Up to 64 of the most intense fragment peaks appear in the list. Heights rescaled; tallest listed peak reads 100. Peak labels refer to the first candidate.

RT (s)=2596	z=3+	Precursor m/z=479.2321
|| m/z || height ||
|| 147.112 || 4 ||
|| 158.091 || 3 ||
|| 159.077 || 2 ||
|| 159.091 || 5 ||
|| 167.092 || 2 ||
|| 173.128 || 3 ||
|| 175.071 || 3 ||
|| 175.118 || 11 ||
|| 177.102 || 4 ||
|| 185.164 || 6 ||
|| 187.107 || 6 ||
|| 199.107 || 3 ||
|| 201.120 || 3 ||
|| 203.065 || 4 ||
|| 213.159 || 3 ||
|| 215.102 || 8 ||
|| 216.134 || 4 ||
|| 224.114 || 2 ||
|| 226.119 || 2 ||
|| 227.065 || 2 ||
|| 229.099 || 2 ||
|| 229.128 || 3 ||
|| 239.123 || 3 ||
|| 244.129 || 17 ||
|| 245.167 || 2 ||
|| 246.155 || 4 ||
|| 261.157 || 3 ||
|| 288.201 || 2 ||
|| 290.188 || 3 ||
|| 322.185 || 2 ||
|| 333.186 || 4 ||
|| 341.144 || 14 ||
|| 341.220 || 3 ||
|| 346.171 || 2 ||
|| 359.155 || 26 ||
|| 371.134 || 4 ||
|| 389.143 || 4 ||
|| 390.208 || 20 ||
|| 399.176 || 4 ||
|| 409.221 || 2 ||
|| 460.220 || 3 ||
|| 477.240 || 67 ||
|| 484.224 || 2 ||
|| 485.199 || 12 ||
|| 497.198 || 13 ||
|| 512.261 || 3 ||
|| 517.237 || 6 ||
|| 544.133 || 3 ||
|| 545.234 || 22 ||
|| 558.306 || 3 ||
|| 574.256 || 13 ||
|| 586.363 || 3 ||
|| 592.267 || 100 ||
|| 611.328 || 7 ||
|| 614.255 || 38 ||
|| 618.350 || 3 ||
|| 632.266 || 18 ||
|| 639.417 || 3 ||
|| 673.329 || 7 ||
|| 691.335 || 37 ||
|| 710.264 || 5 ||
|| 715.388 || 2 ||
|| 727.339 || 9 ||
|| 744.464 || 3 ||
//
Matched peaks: 175.118 y1 +R | 246.155 y2 +A | 333.186 y3 +S | 390.208 y4 +G | 477.240 y5 +S | 239.123 y5²⁺ | 592.267 y6 +D | 691.335 y7 +V | 346.171 y7²⁺ | 244.129 b2 +[Carbamidomethyl]-VS | 359.155 b3 +D | 545.234 b4 +W | 632.266 b5 +S | 158.091 y1-NH3 | 229.128 y2-NH3 | 574.256 y6-H2O | 673.329 y7-H2O | 226.119 b2-H2O | 341.144 b3-H2O | 614.255 b5-H2O | 727.339 b6-H2O | 216.134 a2 | 517.237 a4 | 159.077 int. SA | 175.071 int. SD-CO | 185.164 int. IV-CO | 187.107 int. VD-CO | 203.065 int. SD | 213.159 int. IV | 215.102 int. VD | 371.134 int. SDW-H2O | 389.143 int. SDW | 159.091 imm. W
Possible sequences:
- [Carbamidomethyl]-VSDWSIVDSGSAR [0.75]

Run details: Biological source: Arabidopsis thaliana. The digesting enzyme was trypsin.